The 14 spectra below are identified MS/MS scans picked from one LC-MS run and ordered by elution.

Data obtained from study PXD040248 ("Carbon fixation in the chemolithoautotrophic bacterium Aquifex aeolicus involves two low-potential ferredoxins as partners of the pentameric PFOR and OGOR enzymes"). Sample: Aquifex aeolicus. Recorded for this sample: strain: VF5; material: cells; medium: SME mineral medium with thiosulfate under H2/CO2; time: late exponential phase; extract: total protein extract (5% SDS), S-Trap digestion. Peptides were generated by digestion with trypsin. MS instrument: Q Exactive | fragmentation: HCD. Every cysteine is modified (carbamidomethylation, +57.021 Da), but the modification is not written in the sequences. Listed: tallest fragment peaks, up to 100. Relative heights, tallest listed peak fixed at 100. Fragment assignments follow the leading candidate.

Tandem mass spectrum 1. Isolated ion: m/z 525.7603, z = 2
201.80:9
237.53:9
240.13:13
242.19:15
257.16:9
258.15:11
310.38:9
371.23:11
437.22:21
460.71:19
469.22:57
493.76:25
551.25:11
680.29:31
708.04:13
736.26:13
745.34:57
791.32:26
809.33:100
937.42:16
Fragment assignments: 809.33 -> y6, 469.22 -> y7^2+, 745.34 -> y6-CH4SO, 680.29 -> y5, 791.32 -> y6-H2O, 493.76 -> prec-CH4SO^2+, 437.22 -> y7-CH4SO^2+, 460.71 -> y7-NH3^2+, 937.42 -> y7, 242.19 -> b2, 371.23 -> b3, 258.15 -> y2-NH3, 551.25 -> y4
First choice: LKEEEM[+15.9949]QK (0.99)

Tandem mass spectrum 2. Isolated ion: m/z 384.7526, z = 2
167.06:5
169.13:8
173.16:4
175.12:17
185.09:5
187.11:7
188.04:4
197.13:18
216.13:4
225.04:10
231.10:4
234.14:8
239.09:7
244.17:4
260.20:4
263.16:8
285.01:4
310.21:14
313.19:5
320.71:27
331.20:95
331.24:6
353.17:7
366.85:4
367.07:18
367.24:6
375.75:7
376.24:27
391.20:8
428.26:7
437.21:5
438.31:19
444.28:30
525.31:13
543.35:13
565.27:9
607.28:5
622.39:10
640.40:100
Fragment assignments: 640.40 -> y6, 331.20 -> y3, 444.28 -> y4, 320.71 -> y6^2+, 376.24 -> prec-NH3^2+, 438.31 -> b4, 197.13 -> internal-PV, 310.21 -> internal-PVL, 543.35 -> y5, 622.39 -> b6, 169.13 -> internal-PV-CO, 234.14 -> y2, 375.75 -> prec-H2O^2+, 313.19 -> y3-H2O, 185.09 -> internal-PS, 216.13 -> y2-H2O
First choice: KPVLPSK (0.99)

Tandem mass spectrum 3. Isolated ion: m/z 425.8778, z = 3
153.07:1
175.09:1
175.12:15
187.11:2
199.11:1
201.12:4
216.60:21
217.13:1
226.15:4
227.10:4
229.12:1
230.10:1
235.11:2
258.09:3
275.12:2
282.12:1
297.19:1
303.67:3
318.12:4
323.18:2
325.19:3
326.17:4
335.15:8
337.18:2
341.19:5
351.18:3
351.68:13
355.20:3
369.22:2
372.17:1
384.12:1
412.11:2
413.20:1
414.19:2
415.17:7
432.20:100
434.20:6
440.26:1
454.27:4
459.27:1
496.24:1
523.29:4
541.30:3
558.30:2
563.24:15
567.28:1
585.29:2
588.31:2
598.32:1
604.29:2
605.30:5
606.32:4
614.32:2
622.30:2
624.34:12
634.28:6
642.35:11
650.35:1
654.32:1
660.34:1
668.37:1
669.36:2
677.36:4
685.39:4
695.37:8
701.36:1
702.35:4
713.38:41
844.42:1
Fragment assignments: 432.20 -> y3, 713.38 -> b7, 216.60 -> y3^2+, 175.12 -> y1, 563.24 -> y4, 624.34 -> b6-H2O, 642.35 -> b6, 335.15 -> y2, 695.37 -> b7-H2O, 415.17 -> y3-NH3, 634.28 -> y5, 201.12 -> internal-EV-CO, 227.10 -> internal-PE, 685.39 -> a7, 326.17 -> internal-PEV, 454.27 -> b4, 523.29 -> b5-H2O, 318.12 -> y2-NH3, 226.15 -> b2, 258.09 -> internal-PC, 355.20 -> b3, 541.30 -> b5, 337.18 -> b3-H2O, 414.19 -> y3-H2O, 585.29 -> internal-PEVSTA, 187.11 -> internal-VS, 844.42 -> b8, 413.20 -> internal-PEVS, 229.12 -> internal-EV, 282.12 -> y4^2+, 230.10 -> internal-PC-CO, 199.11 -> internal-PE-CO
First choice: KPEVSTAMPCR (0.99)

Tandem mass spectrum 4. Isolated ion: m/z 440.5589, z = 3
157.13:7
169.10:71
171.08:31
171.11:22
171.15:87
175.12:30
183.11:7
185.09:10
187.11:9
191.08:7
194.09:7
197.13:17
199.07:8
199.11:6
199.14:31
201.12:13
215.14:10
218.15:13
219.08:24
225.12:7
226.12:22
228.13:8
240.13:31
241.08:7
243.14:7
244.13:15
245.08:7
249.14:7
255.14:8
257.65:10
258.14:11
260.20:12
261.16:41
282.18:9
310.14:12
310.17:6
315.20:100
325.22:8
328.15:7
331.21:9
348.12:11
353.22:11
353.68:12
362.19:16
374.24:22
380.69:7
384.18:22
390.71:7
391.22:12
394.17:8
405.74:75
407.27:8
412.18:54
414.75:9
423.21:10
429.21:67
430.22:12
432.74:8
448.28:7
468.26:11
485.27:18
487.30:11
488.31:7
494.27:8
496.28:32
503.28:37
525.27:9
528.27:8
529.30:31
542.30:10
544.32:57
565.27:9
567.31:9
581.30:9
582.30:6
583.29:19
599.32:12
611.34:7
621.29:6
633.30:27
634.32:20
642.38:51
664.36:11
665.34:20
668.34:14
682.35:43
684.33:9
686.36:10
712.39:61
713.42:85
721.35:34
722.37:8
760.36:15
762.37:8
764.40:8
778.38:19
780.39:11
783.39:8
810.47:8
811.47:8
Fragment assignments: 429.21 -> b4, 412.18 -> b4-NH3, 261.16 -> y2, 503.28 -> y4, 721.35 -> y6, 240.13 -> b2-H2O, 374.24 -> y3, 634.32 -> y5, 778.38 -> y7, 485.27 -> y4-H2O, 244.13 -> y2-NH3, 760.36 -> y7-H2O, 599.32 -> b6, 348.12 -> internal-SME, 258.14 -> b2, 525.27 -> b5-NH3, 581.30 -> b6-H2O, 243.14 -> y4-H2O^2+, 380.69 -> y7-H2O^2+
First choice: KEGNLGSMELNK (0.99)

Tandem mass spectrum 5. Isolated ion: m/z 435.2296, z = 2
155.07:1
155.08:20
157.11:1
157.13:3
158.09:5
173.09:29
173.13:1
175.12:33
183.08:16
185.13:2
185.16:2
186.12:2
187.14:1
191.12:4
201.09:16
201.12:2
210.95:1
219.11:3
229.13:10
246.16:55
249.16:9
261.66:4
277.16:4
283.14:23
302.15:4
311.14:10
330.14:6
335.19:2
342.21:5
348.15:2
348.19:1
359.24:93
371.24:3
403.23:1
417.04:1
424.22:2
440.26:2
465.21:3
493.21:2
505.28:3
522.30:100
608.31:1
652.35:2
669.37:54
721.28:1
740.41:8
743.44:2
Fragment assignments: 522.30 -> y4, 359.24 -> y3, 246.16 -> y2, 669.37 -> y5, 175.12 -> y1, 173.09 -> a2, 283.14 -> internal-FY-CO, 183.08 -> b2-H2O, 201.09 -> b2, 311.14 -> internal-FY, 229.13 -> y2-NH3, 249.16 -> internal-YI-CO, 740.41 -> y6, 330.14 -> b3-H2O, 158.09 -> y1-NH3, 342.21 -> y3-NH3, 191.12 -> internal-AF-CO, 261.66 -> y4^2+, 277.16 -> internal-YI, 505.28 -> y4-NH3, 157.13 -> internal-IA-CO, 219.11 -> internal-AF, 335.19 -> y5^2+, 348.15 -> b3, 493.21 -> b4-H2O, 652.35 -> y5-NH3, 185.13 -> internal-IA, 424.22 -> internal-FYI, 348.19 -> internal-YIA, 157.11 -> y1-H2O
First choice: EAFYIAR (0.99)

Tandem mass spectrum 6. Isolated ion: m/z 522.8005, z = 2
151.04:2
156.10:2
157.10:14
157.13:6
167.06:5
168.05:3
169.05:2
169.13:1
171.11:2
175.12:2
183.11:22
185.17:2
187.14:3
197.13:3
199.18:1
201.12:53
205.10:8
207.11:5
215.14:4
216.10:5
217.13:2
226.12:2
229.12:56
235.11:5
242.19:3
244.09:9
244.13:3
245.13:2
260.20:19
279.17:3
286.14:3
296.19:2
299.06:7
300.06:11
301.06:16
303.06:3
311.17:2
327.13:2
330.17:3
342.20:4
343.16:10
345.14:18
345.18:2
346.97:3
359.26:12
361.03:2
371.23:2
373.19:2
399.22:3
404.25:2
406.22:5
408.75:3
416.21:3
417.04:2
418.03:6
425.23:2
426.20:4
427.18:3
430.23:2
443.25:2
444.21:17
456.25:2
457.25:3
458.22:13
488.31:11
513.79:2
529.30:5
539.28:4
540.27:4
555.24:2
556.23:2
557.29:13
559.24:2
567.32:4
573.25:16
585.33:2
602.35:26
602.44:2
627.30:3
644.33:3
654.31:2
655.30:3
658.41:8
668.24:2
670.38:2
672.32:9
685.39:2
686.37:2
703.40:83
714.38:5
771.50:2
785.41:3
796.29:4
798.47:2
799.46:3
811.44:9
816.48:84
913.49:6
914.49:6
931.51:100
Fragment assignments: 931.51 -> y8, 816.48 -> y7, 703.40 -> y6, 229.12 -> b2, 201.12 -> a2, 602.35 -> y5, 260.20 -> y2, 345.14 -> internal-TNE, 444.21 -> internal-DITN, 557.29 -> b5, 458.22 -> internal-ITNE, 359.26 -> y3, 488.31 -> y4, 343.16 -> internal-NEV, 244.09 -> internal-NE, 914.49 -> y8-NH3, 913.49 -> y8-H2O, 216.10 -> internal-TN, 529.30 -> a5, 215.14 -> internal-IT, 539.28 -> b5-H2O, 540.27 -> b5-NH3, 342.20 -> b3, 242.19 -> y2-H2O, 408.75 -> y7^2+, 330.17 -> internal-DIT, 187.14 -> internal-IT-CO, 785.41 -> b7, 457.25 -> y8-H2O^2+, 197.13 -> internal-IT-H2O, 799.46 -> y7-NH3, 685.39 -> y6-H2O, 686.37 -> y6-NH3, 443.25 -> b4, 456.25 -> internal-NEVL, 798.47 -> y7-H2O, 513.79 -> prec-H2O^2+, 585.33 -> y5-NH3, 327.13 -> internal-TNE-H2O
First choice: IDITNEVLK (0.99)

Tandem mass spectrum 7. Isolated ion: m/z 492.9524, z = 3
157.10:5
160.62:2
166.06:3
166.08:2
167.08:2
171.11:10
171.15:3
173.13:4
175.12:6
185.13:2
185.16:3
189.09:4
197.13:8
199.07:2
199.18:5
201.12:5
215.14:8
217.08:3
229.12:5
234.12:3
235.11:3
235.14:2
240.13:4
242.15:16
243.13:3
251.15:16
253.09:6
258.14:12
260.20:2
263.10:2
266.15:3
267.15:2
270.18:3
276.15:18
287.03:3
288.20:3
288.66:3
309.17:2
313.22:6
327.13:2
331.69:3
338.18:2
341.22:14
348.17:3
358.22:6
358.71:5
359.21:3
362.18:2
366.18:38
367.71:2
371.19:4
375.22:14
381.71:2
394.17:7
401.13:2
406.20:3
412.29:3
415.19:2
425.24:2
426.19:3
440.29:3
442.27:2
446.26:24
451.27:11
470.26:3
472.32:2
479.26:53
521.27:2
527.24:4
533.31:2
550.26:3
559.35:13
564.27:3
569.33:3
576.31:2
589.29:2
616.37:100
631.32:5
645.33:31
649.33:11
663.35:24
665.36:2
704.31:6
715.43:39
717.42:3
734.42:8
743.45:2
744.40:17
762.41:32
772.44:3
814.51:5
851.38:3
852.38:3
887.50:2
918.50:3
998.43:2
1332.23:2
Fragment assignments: 616.37 -> y6, 479.26 -> b4, 715.43 -> y7, 366.18 -> b3, 762.41 -> b7, 645.33 -> b6-H2O, 663.35 -> b6, 446.26 -> y4, 276.15 -> y2, 744.40 -> b7-H2O, 251.15 -> b2, 242.15 -> internal-GLA, 341.22 -> internal-VGLA, 375.22 -> y3, 559.35 -> y5, 258.14 -> y2-H2O, 451.27 -> y9^2+, 171.11 -> internal-GL, 734.42 -> a7, 253.09 -> internal-HD, 358.22 -> y7^2+, 157.10 -> internal-VG, 229.12 -> internal-DI, 201.12 -> internal-DI-CO, 814.51 -> y8, 240.13 -> b4^2+, 918.50 -> b9, 348.17 -> b3-H2O, 288.66 -> b5^2+, 270.18 -> internal-VGL, 381.71 -> b7^2+, 442.27 -> y9-H2O^2+, 576.31 -> b5, 185.13 -> internal-LA, 338.18 -> a3
First choice: LHDIPSVVGLAVEK (0.99)

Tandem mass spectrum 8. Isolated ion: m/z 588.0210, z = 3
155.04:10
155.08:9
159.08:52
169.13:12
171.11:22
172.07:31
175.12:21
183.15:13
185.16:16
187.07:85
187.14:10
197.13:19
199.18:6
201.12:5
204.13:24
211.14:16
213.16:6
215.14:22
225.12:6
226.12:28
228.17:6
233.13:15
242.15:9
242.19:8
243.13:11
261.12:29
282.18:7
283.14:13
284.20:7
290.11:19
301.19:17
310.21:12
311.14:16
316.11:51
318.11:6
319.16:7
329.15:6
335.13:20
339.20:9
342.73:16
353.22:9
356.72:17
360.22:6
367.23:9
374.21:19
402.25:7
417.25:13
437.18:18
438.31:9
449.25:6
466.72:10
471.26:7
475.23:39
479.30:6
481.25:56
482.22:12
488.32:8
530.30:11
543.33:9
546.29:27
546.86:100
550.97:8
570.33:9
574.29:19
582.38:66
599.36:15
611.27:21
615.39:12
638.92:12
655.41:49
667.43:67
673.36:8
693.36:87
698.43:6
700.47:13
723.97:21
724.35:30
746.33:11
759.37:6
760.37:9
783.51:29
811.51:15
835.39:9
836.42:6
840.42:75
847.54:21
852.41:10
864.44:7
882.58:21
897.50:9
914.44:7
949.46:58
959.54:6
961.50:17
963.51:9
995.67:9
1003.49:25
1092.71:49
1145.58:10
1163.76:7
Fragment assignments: 546.86 -> y11^2+, 187.07 -> b2, 667.43 -> y14^2+, 582.38 -> y12^2+, 159.08 -> a2, 316.11 -> b3, 1092.71 -> y11, 655.41 -> y7, 783.51 -> y8, 723.97 -> y15^2+, 882.58 -> y9, 638.92 -> y13^2+, 310.21 -> internal-PLV, 353.22 -> internal-PVVG, 995.67 -> y10, 438.31 -> internal-PLVK, 339.20 -> internal-GIAP, 242.15 -> internal-GIA, 284.20 -> internal-LGI, 282.18 -> internal-IAP, 1163.76 -> y12, 360.22 -> y4, 228.17 -> y2-H2O
First choice: GEELGIAPLVKPVVGGVK (0.99)
Looks chimeric with: LKPYLPVPQIEYDGK, charge 3, m/z 587.33; its peaks: 204.13 -> y2, 242.19 -> b2, 319.16 -> y3, 611.27 -> y5, 615.39 -> b5, 724.35 -> y6, 811.51 -> b7, 852.41 -> y7, 949.46 -> y8, 1145.58 -> y10

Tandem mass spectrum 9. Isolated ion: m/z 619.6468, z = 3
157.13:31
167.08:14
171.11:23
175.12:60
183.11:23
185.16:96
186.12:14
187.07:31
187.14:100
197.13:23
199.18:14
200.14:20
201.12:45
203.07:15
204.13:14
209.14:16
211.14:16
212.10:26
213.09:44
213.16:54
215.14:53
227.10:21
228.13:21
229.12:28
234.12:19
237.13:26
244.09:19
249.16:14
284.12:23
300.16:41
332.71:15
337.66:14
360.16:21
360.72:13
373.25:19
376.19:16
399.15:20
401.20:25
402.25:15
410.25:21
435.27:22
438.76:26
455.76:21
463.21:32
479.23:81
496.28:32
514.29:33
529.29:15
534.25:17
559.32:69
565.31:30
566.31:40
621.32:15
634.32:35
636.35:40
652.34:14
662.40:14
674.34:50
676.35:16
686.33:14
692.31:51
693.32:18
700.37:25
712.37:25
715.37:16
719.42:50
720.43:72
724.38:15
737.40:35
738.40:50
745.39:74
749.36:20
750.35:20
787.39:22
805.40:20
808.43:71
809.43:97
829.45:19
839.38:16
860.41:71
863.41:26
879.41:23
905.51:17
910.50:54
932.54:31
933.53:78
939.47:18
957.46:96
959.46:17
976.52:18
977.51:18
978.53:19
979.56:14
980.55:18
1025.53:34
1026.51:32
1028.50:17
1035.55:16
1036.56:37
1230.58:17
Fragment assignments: 187.14 -> a2, 957.46 -> y9, 479.23 -> y9^2+, 745.39 -> y7, 860.41 -> y8, 559.32 -> y5, 175.12 -> y1, 215.14 -> b2, 674.34 -> y6, 300.16 -> internal-IGE, 514.29 -> b5, 496.28 -> b5-H2O, 401.20 -> b4, 284.12 -> internal-DAP, 197.13 -> b2-H2O, 399.15 -> internal-DAPD, 829.45 -> b8, 373.25 -> y3, 244.09 -> internal-ADG, 939.47 -> y9-H2O, 1028.50 -> y10, 1230.58 -> y12
First choice: TIGEIISDAPDADGEVVR (0.99)
Looks chimeric with: HVVVIGGGVGGIATAYNLR, charge 3, m/z 618.35; its peaks: 237.13 -> b2, 402.25 -> y3, 435.27 -> b4, 565.31 -> y4, 719.42 -> b8, 737.40 -> y6, 808.43 -> y7, 932.54 -> b11, 978.53 -> y9

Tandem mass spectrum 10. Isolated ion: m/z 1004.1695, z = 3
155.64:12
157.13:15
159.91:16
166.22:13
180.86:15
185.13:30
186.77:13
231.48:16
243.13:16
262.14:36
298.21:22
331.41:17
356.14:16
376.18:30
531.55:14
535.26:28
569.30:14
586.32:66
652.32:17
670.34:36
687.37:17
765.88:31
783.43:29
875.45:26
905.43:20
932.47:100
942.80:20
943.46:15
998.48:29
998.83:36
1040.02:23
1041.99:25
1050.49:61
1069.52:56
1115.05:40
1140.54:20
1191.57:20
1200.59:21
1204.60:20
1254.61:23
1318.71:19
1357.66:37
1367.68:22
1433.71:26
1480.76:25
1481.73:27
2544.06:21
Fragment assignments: 932.47 -> y9, 586.32 -> y5, 1050.49 -> y19^2+, 1069.52 -> y10, 670.34 -> b7, 262.14 -> y2, 765.88 -> y14^2+, 185.13 -> b2, 376.18 -> y3, 998.48 -> prec-NH3^3+, 783.43 -> b8, 535.26 -> y10^2+, 875.45 -> y8, 1041.99 -> y19-NH3^2+, 1480.76 -> b14, 1040.02 -> b19^2+, 1254.61 -> y12, 1367.68 -> y13, 298.21 -> b3, 1204.60 -> b23-NH3^2+, 942.80 -> y26^3+, 652.32 -> b7-H2O, 687.37 -> y6, 243.13 -> internal-LE, 157.13 -> a2, 569.30 -> y5-NH3
First choice: LALEDAGIKPEEVDYINAHGTSTPLNDK (0.99)

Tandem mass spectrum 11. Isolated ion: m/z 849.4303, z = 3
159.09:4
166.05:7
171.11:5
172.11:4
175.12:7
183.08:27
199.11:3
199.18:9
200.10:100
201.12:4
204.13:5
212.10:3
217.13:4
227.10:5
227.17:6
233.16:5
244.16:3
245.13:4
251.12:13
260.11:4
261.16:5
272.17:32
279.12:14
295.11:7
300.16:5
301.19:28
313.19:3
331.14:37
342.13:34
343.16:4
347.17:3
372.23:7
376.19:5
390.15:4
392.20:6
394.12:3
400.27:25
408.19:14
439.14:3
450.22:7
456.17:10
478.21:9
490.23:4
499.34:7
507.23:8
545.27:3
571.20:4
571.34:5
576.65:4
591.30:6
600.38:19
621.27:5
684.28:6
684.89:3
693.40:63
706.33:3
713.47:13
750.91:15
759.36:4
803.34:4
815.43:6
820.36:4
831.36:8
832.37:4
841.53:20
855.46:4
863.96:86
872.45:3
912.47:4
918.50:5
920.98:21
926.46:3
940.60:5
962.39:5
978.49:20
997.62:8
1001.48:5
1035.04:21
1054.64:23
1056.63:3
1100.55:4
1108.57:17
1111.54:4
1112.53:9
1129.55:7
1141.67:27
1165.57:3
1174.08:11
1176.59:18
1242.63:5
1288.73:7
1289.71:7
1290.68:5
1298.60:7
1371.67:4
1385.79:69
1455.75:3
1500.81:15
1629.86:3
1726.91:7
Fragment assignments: 200.10 -> b2, 863.96 -> y16^2+, 1385.79 -> y13, 693.40 -> y13^2+, 331.14 -> b3, 342.13 -> internal-PED, 272.17 -> y2, 183.08 -> b2-NH3, 1141.67 -> y11, 400.27 -> y3, 1054.64 -> y10, 1035.04 -> y19^2+, 920.98 -> y17^2+, 978.49 -> y18^2+, 841.53 -> y7, 600.38 -> y5, 1108.57 -> y20^2+, 1500.81 -> y14, 750.91 -> y14^2+, 279.12 -> internal-MF, 251.12 -> internal-MF-CO, 713.47 -> y6, 1174.08 -> y21^2+, 456.17 -> internal-DNPE, 478.21 -> b4, 997.62 -> y9, 507.23 -> internal-MFLD, 1129.55 -> b21-NH3^2+, 175.12 -> y1, 450.22 -> a4, 499.34 -> y4, 1288.73 -> y12, 1726.91 -> y16, 392.20 -> internal-MFL, 591.30 -> b5, 815.43 -> y15^2+, 571.34 -> y11^2+, 940.60 -> y8, 227.10 -> internal-PE, 233.16 -> internal-FL-CO, 261.16 -> internal-FL, 376.19 -> internal-FLD, 490.23 -> internal-FLDN, 245.13 -> internal-PF, 217.13 -> internal-PF-CO, 803.34 -> b7-NH3, 820.36 -> b7, 912.47 -> y17-NH3^2+, 172.11 -> a2, 201.12 -> internal-TV, 343.16 -> internal-LDN, 260.11 -> internal-QM, 545.27 -> internal-PFSGGV, 199.11 -> internal-PE-CO, 1165.57 -> y21-NH3^2+, 1629.86 -> y15, 706.33 -> b6, 212.10 -> internal-NP
First choice: AQMFLDNPEDPFSGGVQLTVKPR (0.99)

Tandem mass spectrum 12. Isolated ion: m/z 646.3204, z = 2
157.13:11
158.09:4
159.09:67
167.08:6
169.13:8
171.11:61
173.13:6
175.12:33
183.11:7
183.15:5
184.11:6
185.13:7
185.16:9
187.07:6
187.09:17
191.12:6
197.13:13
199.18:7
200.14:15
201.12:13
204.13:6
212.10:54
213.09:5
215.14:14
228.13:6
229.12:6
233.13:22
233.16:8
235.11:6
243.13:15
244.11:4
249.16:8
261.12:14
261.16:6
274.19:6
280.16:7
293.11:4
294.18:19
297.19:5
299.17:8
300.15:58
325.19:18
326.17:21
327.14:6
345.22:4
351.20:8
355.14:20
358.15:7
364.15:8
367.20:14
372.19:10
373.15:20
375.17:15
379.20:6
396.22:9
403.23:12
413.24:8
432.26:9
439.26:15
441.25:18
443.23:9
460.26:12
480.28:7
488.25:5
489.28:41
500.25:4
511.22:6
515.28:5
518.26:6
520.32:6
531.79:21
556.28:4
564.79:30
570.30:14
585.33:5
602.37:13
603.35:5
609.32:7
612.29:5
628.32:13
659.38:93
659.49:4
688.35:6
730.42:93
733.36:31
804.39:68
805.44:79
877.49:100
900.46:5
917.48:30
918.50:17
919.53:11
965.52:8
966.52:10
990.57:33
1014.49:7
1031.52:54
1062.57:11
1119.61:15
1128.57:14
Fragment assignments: 804.39 -> y6, 1031.52 -> y8, 733.36 -> y5, 564.79 -> y9^2+, 917.48 -> y7, 233.13 -> a2, 294.18 -> y2, 441.25 -> y3, 325.19 -> internal-PNI, 375.17 -> b3, 570.30 -> y4, 1128.57 -> y9, 261.12 -> b2, 460.26 -> a4, 396.22 -> internal-PNIA, 364.15 -> internal-AYE, 299.17 -> internal-NIA, 1014.49 -> y8-NH3, 511.22 -> internal-AYEF, 488.25 -> b4, 556.28 -> y9-NH3^2+
First choice: YPNIAYEFFK (0.99)

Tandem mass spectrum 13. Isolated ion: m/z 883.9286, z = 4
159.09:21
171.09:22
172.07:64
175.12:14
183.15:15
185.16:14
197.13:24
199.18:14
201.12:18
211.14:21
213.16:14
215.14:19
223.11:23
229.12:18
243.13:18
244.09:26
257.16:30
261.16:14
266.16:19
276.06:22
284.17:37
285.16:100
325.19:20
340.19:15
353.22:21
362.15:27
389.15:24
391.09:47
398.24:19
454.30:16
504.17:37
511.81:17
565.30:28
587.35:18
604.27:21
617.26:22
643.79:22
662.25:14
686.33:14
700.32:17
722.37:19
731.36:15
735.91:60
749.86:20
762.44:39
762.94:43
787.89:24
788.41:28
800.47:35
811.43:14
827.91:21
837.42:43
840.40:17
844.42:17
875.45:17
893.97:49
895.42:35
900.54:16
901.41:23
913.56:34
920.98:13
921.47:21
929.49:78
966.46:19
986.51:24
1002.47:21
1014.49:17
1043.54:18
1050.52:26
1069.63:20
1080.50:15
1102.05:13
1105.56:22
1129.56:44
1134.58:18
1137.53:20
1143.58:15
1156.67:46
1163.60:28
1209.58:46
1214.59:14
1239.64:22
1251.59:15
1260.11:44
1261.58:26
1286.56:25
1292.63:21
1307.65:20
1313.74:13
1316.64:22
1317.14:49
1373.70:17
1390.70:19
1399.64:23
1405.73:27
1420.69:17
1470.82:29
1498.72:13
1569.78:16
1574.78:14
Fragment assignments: 285.16 -> b3, 929.49 -> y17^2+, 172.07 -> b2, 893.97 -> y16^2+, 1317.14 -> y24^2+ 13C, 391.09 -> internal-DCD, 1209.58 -> y22^2+, 1129.56 -> y21^2+, 1260.11 -> y23^2+, 837.42 -> y15^2+, 284.17 -> y2, 504.17 -> internal-IDCD, 257.16 -> a3, 787.89 -> y14^2+, 389.15 -> internal-IDC, 901.41 -> b8, 1316.64 -> y24^2+, 921.47 -> y17-NH3^2+ 13C, 1307.65 -> y24-H2O^2+, 398.24 -> b4, 266.16 -> y2-H2O, 722.37 -> y13^2+, 1043.54 -> y19^2+, 1014.49 -> b9, 840.40 -> y23^3+, 1251.59 -> y23-NH3^2+, 1574.78 -> y14, 811.43 -> y7, 920.98 -> y17-NH3^2+
First choice: GNLIDCDILTCGDDIAIVMTHTHGVDAELVHK (0.90)

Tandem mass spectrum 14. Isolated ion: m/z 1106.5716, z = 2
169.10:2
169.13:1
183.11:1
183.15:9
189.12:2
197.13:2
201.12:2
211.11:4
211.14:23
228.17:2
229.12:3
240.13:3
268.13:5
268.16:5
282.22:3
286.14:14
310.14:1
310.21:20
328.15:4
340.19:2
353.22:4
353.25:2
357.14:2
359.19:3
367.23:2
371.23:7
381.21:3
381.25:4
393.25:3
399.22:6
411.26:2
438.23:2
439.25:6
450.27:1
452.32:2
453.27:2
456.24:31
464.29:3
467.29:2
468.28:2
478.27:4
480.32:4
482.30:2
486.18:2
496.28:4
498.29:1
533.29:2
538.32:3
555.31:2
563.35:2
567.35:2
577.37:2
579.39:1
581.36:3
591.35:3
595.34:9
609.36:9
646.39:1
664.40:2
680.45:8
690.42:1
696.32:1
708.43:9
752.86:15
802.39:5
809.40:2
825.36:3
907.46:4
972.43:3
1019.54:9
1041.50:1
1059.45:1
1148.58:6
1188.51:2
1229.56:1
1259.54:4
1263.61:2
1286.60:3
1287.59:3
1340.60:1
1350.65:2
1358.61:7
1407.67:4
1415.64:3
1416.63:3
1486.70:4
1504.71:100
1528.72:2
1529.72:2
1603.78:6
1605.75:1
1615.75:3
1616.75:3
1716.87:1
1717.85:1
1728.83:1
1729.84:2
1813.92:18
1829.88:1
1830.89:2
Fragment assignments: 1504.71 -> y14, 211.14 -> internal-LP, 310.21 -> internal-PLV, 1813.92 -> y17, 752.86 -> y14^2+, 286.14 -> b3, 1019.54 -> y9, 708.43 -> b7, 183.15 -> internal-LP-CO, 609.36 -> b6, 371.23 -> a4, 399.22 -> b4, 1148.58 -> y10, 1603.78 -> y15, 802.39 -> y15^2+, 268.13 -> b3-H2O, 907.46 -> y17^2+, 1407.67 -> y13, 211.11 -> b2-H2O, 1486.70 -> y14-H2O, 478.27 -> b5-H2O, 496.28 -> b5, 381.21 -> b4-H2O, 229.12 -> b2, 591.35 -> b6-H2O, 464.29 -> internal-PLVPG, 581.36 -> a6, 340.19 -> internal-EPL, 533.29 -> y5, 201.12 -> a2, 486.18 -> internal-PGSDE, 197.13 -> internal-VP, 1350.65 -> y12, 228.17 -> y2-H2O, 357.14 -> internal-PGSD, 1263.61 -> y11, 367.23 -> internal-VGLP, 809.40 -> y7, 468.28 -> a5, 1716.87 -> y16, 169.13 -> internal-VP-CO, 690.42 -> b7-H2O
First choice: EVGLPLVPGSDEPLEFSEAVK (0.99)
Looks chimeric with: APVLTLSLEGGMDIEEVPPDK, charge 2, m/z 1105.56; its peaks: 169.10 -> b2, 268.16 -> b3, 359.19 -> y3, 381.25 -> b4, 456.24 -> y4, 482.30 -> b5, 555.31 -> y5, 1041.50 -> y9, 1286.60 -> y12, 1415.64 -> y13, 1528.72 -> y14, 1615.75 -> y15, 1728.83 -> y16, 1829.88 -> y17